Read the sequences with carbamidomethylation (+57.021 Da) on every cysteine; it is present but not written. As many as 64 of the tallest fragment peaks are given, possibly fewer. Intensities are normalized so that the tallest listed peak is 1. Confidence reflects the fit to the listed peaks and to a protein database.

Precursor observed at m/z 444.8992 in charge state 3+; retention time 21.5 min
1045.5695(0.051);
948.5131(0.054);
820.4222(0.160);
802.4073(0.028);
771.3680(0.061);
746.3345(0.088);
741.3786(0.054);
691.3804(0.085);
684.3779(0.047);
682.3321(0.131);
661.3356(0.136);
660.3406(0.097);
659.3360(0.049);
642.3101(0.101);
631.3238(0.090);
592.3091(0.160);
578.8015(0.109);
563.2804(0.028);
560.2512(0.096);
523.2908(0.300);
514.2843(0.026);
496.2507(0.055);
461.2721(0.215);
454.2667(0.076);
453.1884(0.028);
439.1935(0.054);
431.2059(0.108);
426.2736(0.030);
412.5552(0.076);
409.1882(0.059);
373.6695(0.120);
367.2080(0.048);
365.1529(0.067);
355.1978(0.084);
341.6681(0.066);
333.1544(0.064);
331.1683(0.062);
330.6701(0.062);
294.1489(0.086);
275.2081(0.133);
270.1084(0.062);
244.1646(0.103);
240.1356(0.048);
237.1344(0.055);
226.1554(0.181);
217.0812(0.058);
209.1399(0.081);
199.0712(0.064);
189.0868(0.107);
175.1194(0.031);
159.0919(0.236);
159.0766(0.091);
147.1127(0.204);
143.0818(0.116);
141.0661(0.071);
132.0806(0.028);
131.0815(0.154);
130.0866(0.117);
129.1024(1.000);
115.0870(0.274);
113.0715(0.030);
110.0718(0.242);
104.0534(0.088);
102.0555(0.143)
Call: ASEPKEVMGEKK, probability 99%
PTMs: none
Theoretical neutral mass: 1331.6755 Da
Error: +0.2 ppm
Organism: Homo sapiens
Order taken from the database: G9-E10
Labelled peaks: 129.1024 = y1-H2O, 523.2908 = y9^2+, 461.2721 = y4, 147.1127 = y1, 592.3091 = y5, 820.4222 = y7, 131.0815 = a2, 102.0555 = imm. E, 275.2081 = y2, 130.0866 = y1-NH3, 578.8015 = y10-H2O^2+, 642.3101 = b6, 159.0766 = b2, 631.3238 = y11^2+, 104.0534 = imm. M, 691.3804 = y6, 355.1978 = int. EPK, 454.2667 = int. PKEV, 141.0661 = b2-H2O, 270.1084 = b3-H2O, 741.3786 = b7, 948.5131 = y8, 1045.5695 = y9, 802.4073 = y7-H2O, 514.2843 = y9-H2O^2+

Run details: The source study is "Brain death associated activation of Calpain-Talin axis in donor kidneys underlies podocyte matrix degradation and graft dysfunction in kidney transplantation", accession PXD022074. Sample organism: Homo sapiens. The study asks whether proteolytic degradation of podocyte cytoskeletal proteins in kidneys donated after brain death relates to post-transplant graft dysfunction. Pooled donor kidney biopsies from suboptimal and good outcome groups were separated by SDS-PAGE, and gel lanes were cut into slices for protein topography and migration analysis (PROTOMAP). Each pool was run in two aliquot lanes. Proteins were subjected to digestion with trypsin. MS instrument: Q Exactive HF.